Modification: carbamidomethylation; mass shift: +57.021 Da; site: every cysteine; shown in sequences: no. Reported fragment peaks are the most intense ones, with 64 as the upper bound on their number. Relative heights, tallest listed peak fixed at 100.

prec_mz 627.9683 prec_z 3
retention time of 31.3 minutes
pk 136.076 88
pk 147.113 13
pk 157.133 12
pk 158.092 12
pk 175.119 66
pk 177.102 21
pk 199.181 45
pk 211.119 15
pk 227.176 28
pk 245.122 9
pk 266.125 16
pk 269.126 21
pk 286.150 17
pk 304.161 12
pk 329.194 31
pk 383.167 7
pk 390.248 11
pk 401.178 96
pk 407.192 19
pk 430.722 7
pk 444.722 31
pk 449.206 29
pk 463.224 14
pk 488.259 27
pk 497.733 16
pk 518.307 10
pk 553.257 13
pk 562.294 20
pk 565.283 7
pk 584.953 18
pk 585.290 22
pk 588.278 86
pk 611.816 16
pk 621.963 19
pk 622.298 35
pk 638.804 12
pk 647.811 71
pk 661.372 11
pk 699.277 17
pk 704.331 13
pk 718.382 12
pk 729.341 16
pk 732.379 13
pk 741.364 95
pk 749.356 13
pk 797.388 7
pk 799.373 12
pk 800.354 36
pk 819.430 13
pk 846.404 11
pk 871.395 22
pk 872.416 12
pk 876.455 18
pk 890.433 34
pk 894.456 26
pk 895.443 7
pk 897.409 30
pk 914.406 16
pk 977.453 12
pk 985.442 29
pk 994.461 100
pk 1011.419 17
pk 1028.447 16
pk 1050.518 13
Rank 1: ERDPYARPPPDYYSR (prob. 0.99)
Molecular formula: C84H120N24O26
Calculated monoisotopic mass: 1880.8806 Da
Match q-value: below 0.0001
From protein: Uncharacterized protein (DPMN_101644, A0A9D4LI39)
Residues: 179-193
Taxon: Dreissena polymorpha
Measured neutral mass: 1880.883 Da
Stretches of unproven order: P4-R7, P10-D11, Y13-S14
Fragment annotation:
imm(Y)	136.076
y1-17	158.092
y1	175.119
y2-17	245.122
b2-17	269.126
b2	286.150
b3-18	383.167
b3	401.178
PPPD internal	407.192
b7^2	444.722
y7^2	449.206
PYAR internal	488.259
y8^2	497.733
y14^3	584.953
y14^3 iso1	585.290
y4	588.278
prec-18^3	621.963
prec-17^3	622.298
b11-18^2	638.804
b11^2	647.811
b12^2	729.341
y12^2	741.364
y6	800.354
b7-17	871.395
y7	897.409
y8	994.461

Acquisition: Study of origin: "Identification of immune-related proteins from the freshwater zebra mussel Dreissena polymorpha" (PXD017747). The sample was taken from Dreissena polymorpha. Protease used: trypsin. The experiment used Q Exactive HF as its mass spectrometer.